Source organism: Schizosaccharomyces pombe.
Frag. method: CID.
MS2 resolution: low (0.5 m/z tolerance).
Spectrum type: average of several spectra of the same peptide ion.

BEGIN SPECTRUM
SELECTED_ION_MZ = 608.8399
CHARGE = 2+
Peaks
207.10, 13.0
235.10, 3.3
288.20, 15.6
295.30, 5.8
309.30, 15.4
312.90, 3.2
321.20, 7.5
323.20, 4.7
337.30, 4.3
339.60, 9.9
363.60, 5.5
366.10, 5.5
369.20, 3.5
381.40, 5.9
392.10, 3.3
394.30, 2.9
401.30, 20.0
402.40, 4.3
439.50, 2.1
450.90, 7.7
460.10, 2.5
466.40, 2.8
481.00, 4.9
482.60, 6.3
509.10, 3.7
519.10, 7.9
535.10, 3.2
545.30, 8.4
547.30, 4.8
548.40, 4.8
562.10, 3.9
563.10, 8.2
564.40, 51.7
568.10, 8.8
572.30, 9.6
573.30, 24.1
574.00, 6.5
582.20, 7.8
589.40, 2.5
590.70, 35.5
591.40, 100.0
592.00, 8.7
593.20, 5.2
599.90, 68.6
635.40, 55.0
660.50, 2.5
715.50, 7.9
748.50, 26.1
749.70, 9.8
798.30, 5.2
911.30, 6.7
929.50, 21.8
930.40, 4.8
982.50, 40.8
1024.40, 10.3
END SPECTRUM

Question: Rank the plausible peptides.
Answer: SFSFLAYLLR (confidence 99%)

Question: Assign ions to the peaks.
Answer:
* 207.10 = a2
* 235.10 = b2
* 288.20 = y2
* 401.30 = y3
* 402.40 = y3 isotope
* 547.30 = y4-NH3
* 564.40 = y4
* 582.20 = b5
* 599.90 = precursor-H2O^2+
* 635.40 = y5
* 748.50 = y6
* 798.30 = b7-H2O
* 929.50 = b8
* 930.40 = b8 isotope
* 982.50 = y8

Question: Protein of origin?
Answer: SAGA complex/NuA4 acetyltransferase complex subunit Tra1 (tra1, Q9HFE8), residues 281 to 290.